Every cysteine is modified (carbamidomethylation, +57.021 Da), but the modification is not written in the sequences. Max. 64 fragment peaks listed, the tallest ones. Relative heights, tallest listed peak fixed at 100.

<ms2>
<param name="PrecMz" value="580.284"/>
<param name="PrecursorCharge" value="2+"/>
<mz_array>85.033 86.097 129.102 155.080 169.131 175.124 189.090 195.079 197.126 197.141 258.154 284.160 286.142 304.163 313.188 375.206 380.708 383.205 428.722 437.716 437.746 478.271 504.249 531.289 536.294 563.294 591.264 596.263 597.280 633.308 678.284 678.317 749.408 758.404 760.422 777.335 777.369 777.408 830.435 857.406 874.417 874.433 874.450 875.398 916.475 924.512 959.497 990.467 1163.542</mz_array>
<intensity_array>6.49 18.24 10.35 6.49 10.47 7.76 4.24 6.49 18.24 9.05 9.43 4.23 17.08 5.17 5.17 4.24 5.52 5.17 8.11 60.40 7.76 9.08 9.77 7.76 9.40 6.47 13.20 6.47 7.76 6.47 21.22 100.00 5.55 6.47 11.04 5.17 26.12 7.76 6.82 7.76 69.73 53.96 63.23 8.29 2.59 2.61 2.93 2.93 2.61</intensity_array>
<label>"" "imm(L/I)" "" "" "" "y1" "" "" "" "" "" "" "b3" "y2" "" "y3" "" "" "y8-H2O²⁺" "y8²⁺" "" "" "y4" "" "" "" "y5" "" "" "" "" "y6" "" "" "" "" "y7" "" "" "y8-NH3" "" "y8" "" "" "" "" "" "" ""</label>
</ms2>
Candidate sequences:
1. DGIPVSSEAER: 0.99
PTMs: none
Calculated mass: 1158.5517 Da
Cleavages seen: 8 of 10
Protein match: Endoplasmic reticulum-Golgi intermediate compartment protein 3 (ERGIC3, Q9Y282)
Location: 111-121
Organism: Homo sapiens

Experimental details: The sample was prepared from Homo sapiens. The digest was prepared with trypsin. Measured on TripleTOF 5600.